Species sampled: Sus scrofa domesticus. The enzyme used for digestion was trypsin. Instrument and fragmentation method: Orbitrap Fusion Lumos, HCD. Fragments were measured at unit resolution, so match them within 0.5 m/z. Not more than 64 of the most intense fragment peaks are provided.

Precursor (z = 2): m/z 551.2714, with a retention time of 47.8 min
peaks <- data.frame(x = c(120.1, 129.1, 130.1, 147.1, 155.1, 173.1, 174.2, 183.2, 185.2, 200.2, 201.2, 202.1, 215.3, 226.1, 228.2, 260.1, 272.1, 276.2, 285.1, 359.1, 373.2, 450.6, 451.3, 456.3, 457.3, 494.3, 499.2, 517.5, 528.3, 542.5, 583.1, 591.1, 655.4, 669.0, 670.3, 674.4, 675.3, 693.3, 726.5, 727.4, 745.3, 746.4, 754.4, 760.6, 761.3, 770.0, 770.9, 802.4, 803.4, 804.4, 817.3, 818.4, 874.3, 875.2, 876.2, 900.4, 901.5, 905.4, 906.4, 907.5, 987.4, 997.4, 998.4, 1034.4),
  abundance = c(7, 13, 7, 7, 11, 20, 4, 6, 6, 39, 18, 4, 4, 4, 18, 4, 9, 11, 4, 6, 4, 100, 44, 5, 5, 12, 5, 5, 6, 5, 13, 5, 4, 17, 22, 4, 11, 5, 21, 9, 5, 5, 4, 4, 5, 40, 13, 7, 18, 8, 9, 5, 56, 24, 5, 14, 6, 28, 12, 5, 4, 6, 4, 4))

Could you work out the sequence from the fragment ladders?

The precursor sits at m/z 551.2714 with charge 2+, so the neutral mass is 1100.528 Da.

y series, read from the C-terminus, beginning at water plus a proton (19.018):
y? 185.2: +166.2 = residues not identified by this step
y? 583.1: +397.9 = residues not identified by this step
y? 670.3: +87.2 = S
y? 817.3: +147.0 = F
y? 874.3: +57.0 = G
y? 987.4: +113.1 = L/I
Remaining mass between the last y ion and MH+: 114.1 = N

b series, read from the N-terminus, beginning at a proton (1.007):
b2 228.2: +227.2 = a gap (could be A + R, or K/Q + V, or L/I + N, in either order)
b3 285.1: +56.9 = G
b? 802.4: +517.3 = residues not identified by this step
Beyond the last b ion, up to the whole peptide (MH+, less water): 281.1 = residues not identified by this step

Between the cleavages of b 802.4 and y 583.1, by the precursor mass: 283.0 = a gap (could be P + W, in either order)
Between the cleavages of b 802.4 and y 185.2, by the precursor mass: 114.9 = D

These singly charged ions give only part of the sequence: NLGFS[283.0]D[166.2]. Leu and Ile weigh the same, so both are written L.

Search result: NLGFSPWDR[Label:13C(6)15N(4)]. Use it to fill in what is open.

- PW: calculated 283.132, observed 283.0
- R[Label:13C(6)15N(4)]: calculated 166.109, observed 166.2
Total: 1100.528 Da calculated, 1100.528 Da from the precursor.

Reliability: 99%
Marked peaks:
* 120.1 = Imm-F
* 185.2 = y1+
* 200.2 = a2+
* 228.2 = b2+
* 285.1 = b3+
* 494.3 = y8++
* 583.1 = y4+
* 670.3 = y5+
* 802.4 = b7+
* 817.3 = y6+
* 818.4 = y6+ M+1
* 874.3 = y7+
* 875.2 = y7+ M+1
* 900.4 = b8-NH3+
* 901.5 = b8-NH3+ M+1
* 987.4 = y8+